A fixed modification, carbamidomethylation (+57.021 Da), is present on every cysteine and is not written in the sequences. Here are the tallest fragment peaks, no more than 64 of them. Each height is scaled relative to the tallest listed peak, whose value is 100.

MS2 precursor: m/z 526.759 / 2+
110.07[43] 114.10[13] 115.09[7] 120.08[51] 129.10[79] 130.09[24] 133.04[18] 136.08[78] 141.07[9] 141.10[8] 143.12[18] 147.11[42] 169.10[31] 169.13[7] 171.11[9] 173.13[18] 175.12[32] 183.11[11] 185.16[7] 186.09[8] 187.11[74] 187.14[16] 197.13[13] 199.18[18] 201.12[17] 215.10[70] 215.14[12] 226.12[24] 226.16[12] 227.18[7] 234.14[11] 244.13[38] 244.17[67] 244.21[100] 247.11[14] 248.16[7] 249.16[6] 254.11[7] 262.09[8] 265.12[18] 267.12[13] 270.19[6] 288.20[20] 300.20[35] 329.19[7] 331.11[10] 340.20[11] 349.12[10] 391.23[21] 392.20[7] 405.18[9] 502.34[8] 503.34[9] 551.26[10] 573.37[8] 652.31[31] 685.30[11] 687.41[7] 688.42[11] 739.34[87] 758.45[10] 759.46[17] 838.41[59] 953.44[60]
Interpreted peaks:
* 739.34 = y6
* 129.10 = y1-H2O
* 187.11 = a2
* 215.10 = b2
* 244.17 = y2
* 953.44 = y8
* 838.41 = y7
* 120.08 = immonium F
* 147.11 = y1
* 652.31 = y5
* 130.09 = y1-NH3
* 391.23 = y3
* 133.04 = immonium C(cam)
* 226.16 = y2-H2O
* 551.26 = y4
* 331.11 = internal STC-H2O
* 349.12 = internal STC
Top candidate: VDVSTCFPK
Certainty: 0.99
Not ruled out: n/a
Modified residues: only the fixed ones | Backbone bonds with an ion: 8 of 8 | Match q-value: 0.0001 | Residues the ladder does not order: none

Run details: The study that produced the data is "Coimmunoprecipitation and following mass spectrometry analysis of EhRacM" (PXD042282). Sample species: Entamoeba histolytica HM-1:IMSS. The digestion used trypsin. The experiment used Orbitrap Fusion Lumos as its mass spectrometer.